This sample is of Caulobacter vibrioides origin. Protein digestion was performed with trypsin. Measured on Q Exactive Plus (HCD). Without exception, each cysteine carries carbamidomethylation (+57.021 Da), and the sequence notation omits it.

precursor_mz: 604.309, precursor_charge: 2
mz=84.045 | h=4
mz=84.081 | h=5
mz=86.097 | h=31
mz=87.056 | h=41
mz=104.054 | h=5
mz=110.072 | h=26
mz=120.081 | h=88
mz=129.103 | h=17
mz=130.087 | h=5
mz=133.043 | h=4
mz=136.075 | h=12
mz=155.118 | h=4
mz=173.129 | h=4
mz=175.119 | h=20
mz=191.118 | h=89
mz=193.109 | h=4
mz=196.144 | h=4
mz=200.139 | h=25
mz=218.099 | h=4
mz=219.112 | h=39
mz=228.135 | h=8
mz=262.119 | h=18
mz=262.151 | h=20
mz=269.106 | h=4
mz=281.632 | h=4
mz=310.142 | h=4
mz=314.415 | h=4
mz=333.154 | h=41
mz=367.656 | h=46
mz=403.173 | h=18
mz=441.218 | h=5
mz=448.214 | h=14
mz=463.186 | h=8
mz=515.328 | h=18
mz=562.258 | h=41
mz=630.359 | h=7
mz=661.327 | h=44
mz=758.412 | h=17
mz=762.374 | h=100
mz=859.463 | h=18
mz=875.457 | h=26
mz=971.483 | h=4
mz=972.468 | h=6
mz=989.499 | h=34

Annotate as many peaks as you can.
175.119: y1 +R
262.151: y2 +S
448.214: y4 +GE
562.258: y5 +N
281.632: y5(2+)
661.327: y6 +V
762.374: y7 +T
875.457: y8 +L
989.499: y9 +N
219.112: b2 +AF
333.154: b3 +N
971.483: y9-18
972.468: y9-17
191.118: a2
200.139: int NL-28
228.135: int NL
262.119: int FN
84.045: imm E-18
86.097: imm L/I
87.056: imm N
120.081: imm F

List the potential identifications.
AFNLTVNGESR
Confidence: confident, 99%
Probable co-eluting peptide: HMGHVGDAFTGADLVQR (3+, m/z 604.29): b2 269.106, b4 463.186, y4 515.328, y5 630.359, y7 758.412, y8 859.463